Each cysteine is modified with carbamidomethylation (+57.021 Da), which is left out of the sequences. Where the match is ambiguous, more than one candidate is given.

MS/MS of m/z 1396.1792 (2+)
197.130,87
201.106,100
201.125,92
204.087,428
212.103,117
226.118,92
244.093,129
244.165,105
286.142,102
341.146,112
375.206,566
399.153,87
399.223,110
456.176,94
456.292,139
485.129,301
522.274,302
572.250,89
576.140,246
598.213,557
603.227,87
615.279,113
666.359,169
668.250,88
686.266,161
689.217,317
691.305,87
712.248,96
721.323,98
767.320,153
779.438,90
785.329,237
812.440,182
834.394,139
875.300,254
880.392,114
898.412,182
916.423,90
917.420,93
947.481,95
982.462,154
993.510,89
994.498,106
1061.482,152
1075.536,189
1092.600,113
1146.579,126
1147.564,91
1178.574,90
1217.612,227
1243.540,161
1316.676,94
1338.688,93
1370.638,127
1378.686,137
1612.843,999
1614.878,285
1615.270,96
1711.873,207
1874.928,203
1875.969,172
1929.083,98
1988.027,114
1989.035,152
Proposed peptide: ETDADATVLYVPAQVAAGAILEAMENK with an M+1 precursor, 0.85
Elemental formula: C121H196N30O43S
Calculated monoisotopic mass: 2789.3793 Da
Matched intensity: 35%
Organism: Trichuris suis
Precursor neutral mass: 2790.344 Da (M+1 peak)
Peak assignments:
mz,ion
721.323,y6
834.394,y7
947.481,y8
1075.536,y10
1146.579,y11
1217.612,y12
1316.676,y13
1612.843,y16
1711.873,y17
1874.928,y18
1988.027,y19
603.227,b6
916.423,b9
1178.574,b11
399.153,b4-H2O
686.266,b7-H2O
785.329,b8-H2O
898.412,b9-H2O
1061.482,b10-H2O
917.420,b9 13C
1989.035,y19 13C

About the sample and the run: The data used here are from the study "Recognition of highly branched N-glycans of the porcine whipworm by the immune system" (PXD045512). Material from Trichuris suis was analysed. The protease here was trypsin. Data acquired on Q Exactive.